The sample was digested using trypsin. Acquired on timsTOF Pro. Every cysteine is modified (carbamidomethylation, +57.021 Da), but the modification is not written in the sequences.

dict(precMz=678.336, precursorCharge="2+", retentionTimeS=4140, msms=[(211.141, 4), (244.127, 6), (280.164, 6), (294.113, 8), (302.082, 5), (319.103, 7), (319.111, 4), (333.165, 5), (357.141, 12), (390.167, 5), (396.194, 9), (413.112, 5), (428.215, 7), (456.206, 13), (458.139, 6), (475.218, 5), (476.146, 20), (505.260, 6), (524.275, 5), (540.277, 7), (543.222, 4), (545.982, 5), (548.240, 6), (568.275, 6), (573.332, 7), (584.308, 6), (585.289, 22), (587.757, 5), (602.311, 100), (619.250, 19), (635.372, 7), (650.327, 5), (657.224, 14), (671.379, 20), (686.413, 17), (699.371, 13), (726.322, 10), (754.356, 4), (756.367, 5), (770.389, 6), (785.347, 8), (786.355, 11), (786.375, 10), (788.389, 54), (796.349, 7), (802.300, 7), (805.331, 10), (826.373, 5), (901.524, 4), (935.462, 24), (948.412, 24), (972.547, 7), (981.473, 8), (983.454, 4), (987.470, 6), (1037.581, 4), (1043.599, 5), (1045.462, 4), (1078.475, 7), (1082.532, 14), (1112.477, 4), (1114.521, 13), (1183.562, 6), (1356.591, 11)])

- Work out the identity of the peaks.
  505.260 = y5+, 602.311 = y6+ +P, 788.389 = y7+ +W, 935.462 = y8+ +F, 1082.532 = y9+ +F, 1183.562 = y10+ +T, 568.275 = b5+, 754.356 = b6+ +W, 584.308 = y6-H2O+, 585.289 = y6-NH3+, 770.389 = y7-H2O+, 540.277 = a5+, 357.141 = int PGSD, 456.206 = int PGSDV

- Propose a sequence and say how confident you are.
    TATFFWPGSDVK: 0.99

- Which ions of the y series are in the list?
  y5, y6, y7, y8, y9 and y10.

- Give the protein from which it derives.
  Venom phosphodiesterase 2-like isoform X1 (LOC113063407, A0A6P6LYJ7, Carassius auratus), residues 307 to 318; it is shared, with other genes numbering 63.